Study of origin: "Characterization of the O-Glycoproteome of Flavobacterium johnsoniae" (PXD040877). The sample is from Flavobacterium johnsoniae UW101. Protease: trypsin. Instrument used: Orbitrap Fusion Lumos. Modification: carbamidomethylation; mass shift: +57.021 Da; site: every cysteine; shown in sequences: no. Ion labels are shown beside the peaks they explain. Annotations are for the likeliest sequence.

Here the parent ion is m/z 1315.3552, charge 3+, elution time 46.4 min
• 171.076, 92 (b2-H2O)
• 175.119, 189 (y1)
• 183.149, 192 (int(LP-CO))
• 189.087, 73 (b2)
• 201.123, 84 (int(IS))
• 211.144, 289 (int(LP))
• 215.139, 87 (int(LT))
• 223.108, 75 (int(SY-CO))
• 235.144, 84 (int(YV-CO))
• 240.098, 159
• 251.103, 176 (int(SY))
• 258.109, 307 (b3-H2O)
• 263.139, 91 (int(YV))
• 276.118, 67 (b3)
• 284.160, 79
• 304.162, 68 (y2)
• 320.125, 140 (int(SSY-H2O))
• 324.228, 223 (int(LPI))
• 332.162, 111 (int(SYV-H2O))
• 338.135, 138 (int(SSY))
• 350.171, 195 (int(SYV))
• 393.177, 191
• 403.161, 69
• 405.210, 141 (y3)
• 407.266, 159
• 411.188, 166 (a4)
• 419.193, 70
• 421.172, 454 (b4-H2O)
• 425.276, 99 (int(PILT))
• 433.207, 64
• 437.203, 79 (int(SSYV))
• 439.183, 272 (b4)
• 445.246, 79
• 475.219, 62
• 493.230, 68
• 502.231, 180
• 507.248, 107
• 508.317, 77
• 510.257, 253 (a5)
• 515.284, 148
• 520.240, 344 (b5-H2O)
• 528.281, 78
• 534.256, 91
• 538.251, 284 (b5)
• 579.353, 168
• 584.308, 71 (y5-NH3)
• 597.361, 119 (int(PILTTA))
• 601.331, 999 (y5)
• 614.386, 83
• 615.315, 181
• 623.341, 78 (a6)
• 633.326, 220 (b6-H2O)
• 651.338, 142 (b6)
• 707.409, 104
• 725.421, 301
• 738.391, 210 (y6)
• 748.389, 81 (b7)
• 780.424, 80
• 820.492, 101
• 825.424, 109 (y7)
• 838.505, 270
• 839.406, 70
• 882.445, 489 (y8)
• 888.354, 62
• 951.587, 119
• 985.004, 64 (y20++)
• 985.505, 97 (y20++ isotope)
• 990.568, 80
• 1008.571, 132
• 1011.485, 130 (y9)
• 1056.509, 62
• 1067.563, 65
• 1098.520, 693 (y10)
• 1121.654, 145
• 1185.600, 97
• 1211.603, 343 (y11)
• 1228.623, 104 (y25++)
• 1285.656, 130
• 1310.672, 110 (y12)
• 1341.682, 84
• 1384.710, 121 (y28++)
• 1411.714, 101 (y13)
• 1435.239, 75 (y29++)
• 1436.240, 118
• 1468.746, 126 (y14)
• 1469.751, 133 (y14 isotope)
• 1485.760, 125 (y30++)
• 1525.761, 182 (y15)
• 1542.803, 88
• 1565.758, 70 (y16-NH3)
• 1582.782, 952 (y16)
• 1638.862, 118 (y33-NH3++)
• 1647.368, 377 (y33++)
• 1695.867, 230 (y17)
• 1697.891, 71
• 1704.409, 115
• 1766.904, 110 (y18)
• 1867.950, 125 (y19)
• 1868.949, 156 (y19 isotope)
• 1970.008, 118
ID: TSSYVLPILTTAQISTIGETTAIGGGTVISEGSHPVTER, probability 0.99
Elemental formula: C171H283N45O61; Observed mass: 3943.044 Da; Order not fixed by the main ion series: T1-S2, A12-I14, S15-E19, P35-V36